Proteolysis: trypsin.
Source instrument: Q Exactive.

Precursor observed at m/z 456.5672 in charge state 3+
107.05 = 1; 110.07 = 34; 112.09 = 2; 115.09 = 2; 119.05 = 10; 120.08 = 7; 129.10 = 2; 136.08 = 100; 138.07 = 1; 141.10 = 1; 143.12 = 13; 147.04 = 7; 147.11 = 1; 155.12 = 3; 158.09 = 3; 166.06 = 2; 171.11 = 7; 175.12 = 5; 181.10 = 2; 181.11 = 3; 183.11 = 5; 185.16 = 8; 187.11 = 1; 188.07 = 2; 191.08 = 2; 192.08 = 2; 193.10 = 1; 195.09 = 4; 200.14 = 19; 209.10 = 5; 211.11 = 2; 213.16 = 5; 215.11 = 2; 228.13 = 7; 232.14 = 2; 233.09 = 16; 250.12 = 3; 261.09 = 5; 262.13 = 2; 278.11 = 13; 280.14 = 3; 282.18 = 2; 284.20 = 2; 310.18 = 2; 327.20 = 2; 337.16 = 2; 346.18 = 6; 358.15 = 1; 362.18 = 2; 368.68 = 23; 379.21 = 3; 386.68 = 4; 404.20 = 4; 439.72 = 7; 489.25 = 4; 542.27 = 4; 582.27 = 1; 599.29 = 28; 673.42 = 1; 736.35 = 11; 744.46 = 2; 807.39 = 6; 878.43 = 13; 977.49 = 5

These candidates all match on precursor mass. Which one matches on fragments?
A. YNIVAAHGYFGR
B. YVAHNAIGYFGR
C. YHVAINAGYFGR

A

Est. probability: 0.99
Fragment matches:
175.12 y1+
232.14 y2+
379.21 y3+
542.27 y4+
599.29 y5+
736.35 y6+
368.68 y6++
807.39 y7+
404.20 y7++
878.43 y8+
439.72 y8++
977.49 y9+
489.25 y9++
278.11 b2+
158.09 y1-NH3+
215.11 y2-NH3+
362.18 y3-NH3+
582.27 y5-NH3+
261.09 b2-NH3+
250.12 a2+
143.12 int. VA-CO
171.11 int. VA
181.11 int. AH-CO
185.16 int. IV-CO
195.09 int. HG
200.14 int. NI-CO
209.10 int. AH
213.16 int. IV
228.13 int. NI
280.14 int. AAH
284.20 int. IVA
327.20 int. NIV
337.16 int. AAHG
358.15 int. HGY
110.07 immonium H
112.09 immonium R-NH3
120.08 immonium F
136.08 immonium Y